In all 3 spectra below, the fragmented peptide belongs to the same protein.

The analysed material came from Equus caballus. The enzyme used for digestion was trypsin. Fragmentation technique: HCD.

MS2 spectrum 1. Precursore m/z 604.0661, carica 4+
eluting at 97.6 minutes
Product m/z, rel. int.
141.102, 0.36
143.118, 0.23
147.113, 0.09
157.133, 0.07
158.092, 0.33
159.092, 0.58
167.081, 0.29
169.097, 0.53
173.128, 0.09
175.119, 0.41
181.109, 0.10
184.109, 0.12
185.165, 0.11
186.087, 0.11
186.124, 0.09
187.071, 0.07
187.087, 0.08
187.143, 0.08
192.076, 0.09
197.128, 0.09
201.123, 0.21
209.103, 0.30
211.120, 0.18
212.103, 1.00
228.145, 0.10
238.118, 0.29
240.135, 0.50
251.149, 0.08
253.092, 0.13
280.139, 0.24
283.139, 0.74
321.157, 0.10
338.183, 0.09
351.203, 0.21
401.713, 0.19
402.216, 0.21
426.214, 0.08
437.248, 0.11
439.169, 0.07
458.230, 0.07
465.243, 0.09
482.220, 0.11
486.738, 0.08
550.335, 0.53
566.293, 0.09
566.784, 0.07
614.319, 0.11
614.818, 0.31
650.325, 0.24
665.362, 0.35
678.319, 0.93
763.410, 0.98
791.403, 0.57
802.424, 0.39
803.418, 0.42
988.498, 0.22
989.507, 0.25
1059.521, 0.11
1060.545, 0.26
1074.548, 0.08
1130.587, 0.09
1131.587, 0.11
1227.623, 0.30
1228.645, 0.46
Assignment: ARETYGLPNALPAAWHDLVYR (very strong, 99%)
Marked peaks: 175.119 [y1], 338.183 [y2], 437.248 [y3], 550.335 [y4], 665.362 [y5], 802.424 [y6], 401.713 [y6 2+], 988.498 [y7], 1059.521 [y8], 1130.587 [y9], 1227.623 [y10], 614.319 [y10 2+], 763.410 [y13 2+], 228.145 [b2], 458.230 [b4], 678.319 [b6], 791.403 [b7], 158.092 [y1-NH3], 321.157 [y2-NH3], 803.418 [y14-NH3 2+], 211.120 [b2-NH3], 650.325 [a6], 141.102 [int(PA-CO)], 169.097 [int(PA)], 184.109 [int(PN-CO)], 186.087 [int(NA)], 212.103 [int(PN)], 240.135 [int(PAA)], 253.092 [int(HD)], 283.139 [int(PNA)], 426.214 [int(PAAW)], 439.169 [int(WHD)], 465.243 [int(HDLV)], 159.092 [immonium W], 989.507 [y7 iso1], 1131.587 [y9 iso1]

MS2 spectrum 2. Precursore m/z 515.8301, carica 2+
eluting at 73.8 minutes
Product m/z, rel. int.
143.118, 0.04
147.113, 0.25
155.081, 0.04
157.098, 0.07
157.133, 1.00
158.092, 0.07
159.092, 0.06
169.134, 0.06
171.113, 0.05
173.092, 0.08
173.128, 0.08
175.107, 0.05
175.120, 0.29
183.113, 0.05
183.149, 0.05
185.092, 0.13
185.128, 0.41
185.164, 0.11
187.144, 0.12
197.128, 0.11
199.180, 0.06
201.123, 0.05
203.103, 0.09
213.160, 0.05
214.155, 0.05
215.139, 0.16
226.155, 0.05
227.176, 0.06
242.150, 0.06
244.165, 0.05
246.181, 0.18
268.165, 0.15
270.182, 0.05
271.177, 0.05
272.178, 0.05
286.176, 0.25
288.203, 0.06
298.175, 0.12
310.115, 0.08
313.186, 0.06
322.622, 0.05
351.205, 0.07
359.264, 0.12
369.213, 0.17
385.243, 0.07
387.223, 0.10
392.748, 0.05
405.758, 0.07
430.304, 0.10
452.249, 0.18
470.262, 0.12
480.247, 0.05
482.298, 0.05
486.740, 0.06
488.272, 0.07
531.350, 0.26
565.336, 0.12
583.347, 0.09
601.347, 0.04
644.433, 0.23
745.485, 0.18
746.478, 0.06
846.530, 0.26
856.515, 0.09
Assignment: ALTTITALVK (very strong, 99%)
Marked peaks: 147.113 [y1], 246.181 [y2], 359.264 [y3], 430.304 [y4], 531.350 [y5], 644.433 [y6], 745.485 [y7], 846.530 [y8], 185.128 [b2], 286.176 [b3], 387.223 [b4], 268.165 [b3-H2O], 369.213 [b4-H2O], 482.298 [b5-H2O], 583.347 [b6-H2O], 157.133 [a2], 155.081 [int(TA-H2O)], 173.092 [int(TA)], 175.107 [int(TT-CO)], 185.092 [int(TT-H2O)], 185.164 [int(LV-CO)], 187.144 [int(LT-CO)], 197.128 [int(LT-H2O)], 203.103 [int(TT)], 213.160 [int(LV)], 215.139 [int(LT)], 385.243 [int(TALV)]

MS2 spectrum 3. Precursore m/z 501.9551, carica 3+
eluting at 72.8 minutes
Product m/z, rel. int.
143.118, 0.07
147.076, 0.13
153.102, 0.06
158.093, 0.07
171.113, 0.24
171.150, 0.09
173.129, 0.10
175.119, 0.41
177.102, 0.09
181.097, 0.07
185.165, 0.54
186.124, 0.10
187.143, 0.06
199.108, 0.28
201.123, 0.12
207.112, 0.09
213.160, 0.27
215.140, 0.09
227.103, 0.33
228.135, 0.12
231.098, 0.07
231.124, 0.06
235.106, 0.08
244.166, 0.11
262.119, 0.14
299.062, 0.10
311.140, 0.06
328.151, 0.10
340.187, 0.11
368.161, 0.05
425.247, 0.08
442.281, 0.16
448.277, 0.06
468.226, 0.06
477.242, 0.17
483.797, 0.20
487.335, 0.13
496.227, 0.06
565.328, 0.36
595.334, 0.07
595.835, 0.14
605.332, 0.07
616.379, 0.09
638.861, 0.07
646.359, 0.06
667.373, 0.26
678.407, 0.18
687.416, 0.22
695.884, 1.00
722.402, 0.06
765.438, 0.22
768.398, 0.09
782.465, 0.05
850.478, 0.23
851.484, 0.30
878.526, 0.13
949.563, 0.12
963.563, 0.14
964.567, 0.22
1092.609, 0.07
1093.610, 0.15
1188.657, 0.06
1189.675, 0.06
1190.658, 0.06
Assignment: IGGFYALSPRPGLR (strong, 90%)
Marked peaks: 175.119 [y1], 442.281 [y4], 782.465 [y7], 448.277 [y8 2+], 483.797 [y9 2+], 565.328 [y10 2+], 638.861 [y11 2+], 667.373 [y12 2+], 695.884 [y13 2+], 171.113 [b2], 228.135 [b3], 158.093 [y1-NH3], 425.247 [y4-NH3], 678.407 [y6-NH3], 765.438 [y7-NH3], 878.526 [y8-NH3], 949.563 [y9-NH3], 153.102 [b2-H2O], 143.118 [a2], 173.129 [int(LS-CO)], 201.123 [int(LS)], 207.112 [int(YA-CO)], 235.106 [int(YA)], 262.119 [int(GGF)], 311.140 [int(FY)], 368.161 [int(GFY)]
Probable second peptide in the scan: VLTPELYAELRAK, 3+, precursor 501.62. Ions: 213.160 [b2], 487.335 [y4], 616.379 [y5], 687.416 [y6], 850.478 [y7], 963.563 [y8], 1092.609 [y9]

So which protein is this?
Sphingomyelin phosphodiesterase (SMPD1, F6PH25).

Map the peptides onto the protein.
ALTTITALVK (490-499), IGGFYALSPRPGLR (558-571), ARETYGLPNALPAAWHDLVYR (734-754).

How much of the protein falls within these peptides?
5% coverage, from 45 of 824 residues.